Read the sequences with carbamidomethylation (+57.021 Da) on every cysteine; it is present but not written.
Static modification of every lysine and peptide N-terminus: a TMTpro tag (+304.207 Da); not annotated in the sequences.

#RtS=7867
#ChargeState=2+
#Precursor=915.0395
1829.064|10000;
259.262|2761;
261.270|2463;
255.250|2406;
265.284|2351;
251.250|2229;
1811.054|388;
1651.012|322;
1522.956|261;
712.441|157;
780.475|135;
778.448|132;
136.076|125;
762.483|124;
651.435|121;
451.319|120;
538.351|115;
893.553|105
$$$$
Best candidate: SLCLSALEISK [fairly confident]
Mods: only the fixed ones; Chemical formula: C68[13C]14H143N15[15N]4O24S; Calculated mass: 1828.0625 Da; Mass error: +1.1 ppm; Explained intensity: 44%; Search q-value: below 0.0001
Peak labels: 451.319 y1, 538.351 y2, 651.435 y3, 778.448 b4, 780.475 y4, 893.553 y5, 1829.064 parent

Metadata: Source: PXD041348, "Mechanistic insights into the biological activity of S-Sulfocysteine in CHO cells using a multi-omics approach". The sample material stems from Cricetulus griseus. Recorded for this sample: run type: fraction series; strain: CHO-K1 GS; material: cells; extract: tryptic peptides, high pH reversed-phase fraction; fraction: fraction 4. Protein cleavage by trypsin. Spectra were acquired on timsTOF Pro.